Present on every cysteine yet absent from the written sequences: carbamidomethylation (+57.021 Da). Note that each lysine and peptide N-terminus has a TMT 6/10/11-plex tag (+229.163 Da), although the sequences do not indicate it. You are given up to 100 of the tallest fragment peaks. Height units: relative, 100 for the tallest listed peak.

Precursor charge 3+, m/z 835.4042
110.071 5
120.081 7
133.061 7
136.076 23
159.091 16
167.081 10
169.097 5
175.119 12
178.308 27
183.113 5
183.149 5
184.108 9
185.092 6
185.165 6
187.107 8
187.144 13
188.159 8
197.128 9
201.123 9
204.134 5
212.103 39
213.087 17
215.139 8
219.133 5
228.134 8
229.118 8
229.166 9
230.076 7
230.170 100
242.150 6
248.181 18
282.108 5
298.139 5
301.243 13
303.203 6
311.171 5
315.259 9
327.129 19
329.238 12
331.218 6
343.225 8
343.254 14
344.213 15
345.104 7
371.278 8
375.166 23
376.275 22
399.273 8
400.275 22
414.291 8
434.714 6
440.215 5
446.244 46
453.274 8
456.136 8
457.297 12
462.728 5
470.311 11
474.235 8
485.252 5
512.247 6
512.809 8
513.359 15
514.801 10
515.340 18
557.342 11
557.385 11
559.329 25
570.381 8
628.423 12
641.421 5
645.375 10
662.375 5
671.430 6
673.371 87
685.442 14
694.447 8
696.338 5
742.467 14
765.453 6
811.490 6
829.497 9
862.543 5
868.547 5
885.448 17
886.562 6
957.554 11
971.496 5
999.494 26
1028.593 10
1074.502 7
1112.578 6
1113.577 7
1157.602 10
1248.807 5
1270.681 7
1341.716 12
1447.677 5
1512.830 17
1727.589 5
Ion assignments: Imm-Y at 136.08, y_2-H2O at 201.12, y_2 at 219.13, internal-GGD at 230.08, cleaved tag at 230.17, internal-NPD at 327.13, b_1 at 331.22, internal-GGDD at 345.10, internal-PNY at 375.17, internal-DLNP at 440.22, b_2 at 446.24, internal-PNYV at 474.24, b_3 at 559.33, a_4 at 645.38, b_4 at 673.37, b_6 at 885.45, a_7 at 971.50, b_7 at 999.49, b_8 at 1112.58, b_8 M+1 at 1113.58
Candidate: TDLNPDNLQGGDDLDPNYVLS
P(correct): 0.90
Also possible: none close
Molecular formula: C104[13C]4H167N26[15N]O41; Monoisotopic mass: 2503.1917 Da; Mass error: -0.4 ppm; Intensity explained: 36%; Cleavages seen: 8 of 20; Source protein: Creatine kinase B-type (Ckb, Q04447); Position in protein: 108-128; Organism: Mus musculus; Order not shown by the fragments: P5-D6, Q9-V19, L20-S21

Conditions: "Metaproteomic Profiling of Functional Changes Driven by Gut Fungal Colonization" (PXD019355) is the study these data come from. The sample is from Mus musculus. Protease for the digest: trypsin. Acquired on Orbitrap Fusion Lumos with HCD.